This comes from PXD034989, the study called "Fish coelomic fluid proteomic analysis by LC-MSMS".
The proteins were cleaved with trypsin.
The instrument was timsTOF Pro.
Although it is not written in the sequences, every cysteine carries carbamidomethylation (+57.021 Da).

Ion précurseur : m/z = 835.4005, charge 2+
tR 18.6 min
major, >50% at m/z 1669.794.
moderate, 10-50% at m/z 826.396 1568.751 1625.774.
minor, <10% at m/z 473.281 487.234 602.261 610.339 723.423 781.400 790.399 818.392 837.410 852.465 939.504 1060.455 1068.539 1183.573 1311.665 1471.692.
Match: TPCKDESELHNLAR - 99%
Modified residues: only the fixed ones
Elemental formula: C68H112N22O25S
Calculated mass: 1668.7890 Da
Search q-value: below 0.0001
Precursor neutral mass: 1668.786 Da
Residues whose order the peaks leave open: N11-R14
Marked peaks: {"y4+": 473.281, "y5+": 610.339, "y6+": 723.423, "y7+": 852.465, "y8+": 939.504, "y9+": 1068.539, "y10+": 1183.573, "y11+": 1311.665, "y12+": 1471.692, "y13+": 1568.751, "b4+": 487.234, "b5+": 602.261, "b9+": 1060.455, "p-H2O++": 826.396, "p+": 1669.794}